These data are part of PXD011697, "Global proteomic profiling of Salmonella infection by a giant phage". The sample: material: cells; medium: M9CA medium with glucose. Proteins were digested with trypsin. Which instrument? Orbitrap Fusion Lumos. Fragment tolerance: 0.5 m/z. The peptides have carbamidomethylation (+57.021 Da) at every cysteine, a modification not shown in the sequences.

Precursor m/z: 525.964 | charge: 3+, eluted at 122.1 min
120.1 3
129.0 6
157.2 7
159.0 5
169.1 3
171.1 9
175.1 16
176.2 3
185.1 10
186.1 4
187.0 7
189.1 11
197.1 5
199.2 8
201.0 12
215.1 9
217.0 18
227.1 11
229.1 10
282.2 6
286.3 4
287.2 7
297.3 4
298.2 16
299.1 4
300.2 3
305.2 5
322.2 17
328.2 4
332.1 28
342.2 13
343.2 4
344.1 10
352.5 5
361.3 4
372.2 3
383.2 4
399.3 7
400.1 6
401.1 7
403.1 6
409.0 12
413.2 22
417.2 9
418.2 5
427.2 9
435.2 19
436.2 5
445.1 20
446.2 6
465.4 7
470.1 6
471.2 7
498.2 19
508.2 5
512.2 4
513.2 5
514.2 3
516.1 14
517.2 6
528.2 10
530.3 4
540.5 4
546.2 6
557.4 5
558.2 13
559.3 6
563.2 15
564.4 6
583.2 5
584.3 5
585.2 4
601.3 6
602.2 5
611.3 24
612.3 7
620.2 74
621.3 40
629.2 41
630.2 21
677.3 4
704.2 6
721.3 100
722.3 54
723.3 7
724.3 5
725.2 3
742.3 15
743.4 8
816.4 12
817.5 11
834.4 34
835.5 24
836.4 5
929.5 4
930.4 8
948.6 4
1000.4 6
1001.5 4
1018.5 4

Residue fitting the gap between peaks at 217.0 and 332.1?
Here the gap is 115.1, a match for aspartate (D) with its residue mass of 115.0.

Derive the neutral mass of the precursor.
1574.870 Da, where the mass equals 3 times (m/z − 1.00728).

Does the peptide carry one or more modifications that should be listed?
No modifications to list.

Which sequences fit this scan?
TDDILAILTGQLFR
Posterior probability: 99%

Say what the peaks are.
175.1 (y1), 322.2 (y2), 435.2 (y3), 563.2 (y4), 620.2 (y5), 721.3 (y6), 834.4 (y7), 1018.5 (y9), 217.0 (b2), 332.1 (b3), 445.1 (b4), 558.2 (b5), 629.2 (b6), 742.3 (b7), 546.2 (y4-NH3), 704.2 (y6-NH3), 816.4 (y7-H2O), 930.4 (y8-NH3), 427.2 (b4-H2O), 611.3 (b6-H2O), 498.2 (b10-H2O 2+), 189.1 (a2), 120.1 (F immonium), 436.2 (y3 iso1), 446.2 (b4 iso1), 559.3 (b5 iso1), 564.4 (y4 iso1), 612.3 (b6-H2O iso1), 621.3 (y5 iso1), 630.2 (b6 iso1), 722.3 (y6 iso1), 743.4 (b7 iso1)

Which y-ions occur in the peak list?
y1, y2, y3, y4, y5, y6, y7 and y9.

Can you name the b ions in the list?
b2, b3, b4, b5, b6 and b7.